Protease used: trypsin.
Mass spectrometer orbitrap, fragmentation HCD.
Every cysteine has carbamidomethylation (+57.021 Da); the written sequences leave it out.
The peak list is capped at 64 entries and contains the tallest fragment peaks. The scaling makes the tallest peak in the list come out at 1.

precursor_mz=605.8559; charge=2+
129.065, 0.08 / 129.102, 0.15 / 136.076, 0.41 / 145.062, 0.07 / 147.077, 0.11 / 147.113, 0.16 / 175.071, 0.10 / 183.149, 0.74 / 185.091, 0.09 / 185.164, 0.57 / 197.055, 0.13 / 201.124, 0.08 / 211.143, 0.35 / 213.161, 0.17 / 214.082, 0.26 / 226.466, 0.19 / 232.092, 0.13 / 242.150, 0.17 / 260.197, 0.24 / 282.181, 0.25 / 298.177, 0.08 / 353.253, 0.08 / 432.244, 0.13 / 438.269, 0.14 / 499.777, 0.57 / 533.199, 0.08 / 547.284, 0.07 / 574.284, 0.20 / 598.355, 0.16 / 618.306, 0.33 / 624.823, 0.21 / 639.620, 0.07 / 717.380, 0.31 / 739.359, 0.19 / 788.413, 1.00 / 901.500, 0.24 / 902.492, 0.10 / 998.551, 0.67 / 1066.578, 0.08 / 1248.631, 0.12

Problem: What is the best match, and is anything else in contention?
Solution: IVPIAVADGDIK
Conf.: 99%

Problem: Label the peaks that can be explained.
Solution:
y_1-H2O: 129.102
y_1: 147.113
internal PI-CO: 183.149
a_2: 185.164
internal PI: 211.143
b_2: 213.161
internal AVA: 242.150
y_2: 260.197
internal PIA: 282.181
y_4: 432.244
y_10++: 499.777
y_6: 618.306
y_7: 717.380
y_8: 788.413
y_9: 901.500
y_10: 998.551

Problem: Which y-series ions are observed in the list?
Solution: y1, y2, y4, y6, y7, y8, y9 and y10.

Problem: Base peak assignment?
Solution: mz=788.413; ion=y_8; description=the last 8 residues (AVADGDIK), charge 1+

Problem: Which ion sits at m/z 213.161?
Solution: At m/z 213.161: b_2, corresponding to the first 2 residues (IV), charge 1+.

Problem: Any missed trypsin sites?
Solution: None present.